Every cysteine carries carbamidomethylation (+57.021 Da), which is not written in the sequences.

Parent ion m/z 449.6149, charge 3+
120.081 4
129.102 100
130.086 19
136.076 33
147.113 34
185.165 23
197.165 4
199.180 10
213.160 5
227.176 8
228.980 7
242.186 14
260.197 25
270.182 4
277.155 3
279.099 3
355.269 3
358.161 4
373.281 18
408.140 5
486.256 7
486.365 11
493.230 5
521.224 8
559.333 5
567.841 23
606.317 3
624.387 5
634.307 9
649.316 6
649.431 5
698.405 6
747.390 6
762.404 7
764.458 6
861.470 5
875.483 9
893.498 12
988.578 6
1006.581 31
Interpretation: VIKLEDYILLK [almost certain, 99%]
Modified residues: none | Molecular formula: C65H111N13O17 | Monoisotopic mass: 1345.8221 Da | Error: +0.6 ppm | Share of listed intensity explained: 89% | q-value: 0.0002 | Residues the ladder does not order: none
Peak annotations:
129.102 → y1-H2O
130.086 → y1-NH3
136.076 → immonium Y
147.113 → y1
185.165 → a2
199.180 → int. IL-CO
213.160 → b2
227.176 → int. IL
242.186 → y2-H2O
260.197 → y2
277.155 → int. YI
279.099 → int. DY
355.269 → y3-H2O
358.161 → int. LED
373.281 → y3
408.140 → int. EDY
486.256 → int. KLED
486.365 → y4
521.224 → int. LEDY
559.333 → y9-NH3(2+)
567.841 → y9(2+)
624.387 → y10(2+)
649.431 → y5
698.405 → b6
764.458 → y6
861.470 → b7
875.483 → y7-H2O
893.498 → y7
988.578 → y8-H2O
1006.581 → y8

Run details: Conditions of this sample: organism: Metallosphaera javensis and Candidatus Micrarchaeota ARM-1; material: whole cells; treatment: co-culture with symbiont ARM-1. The proteins underwent trypsin digestion. Acquisition details: instrument Orbitrap Exploris 480, fragmentation HCD.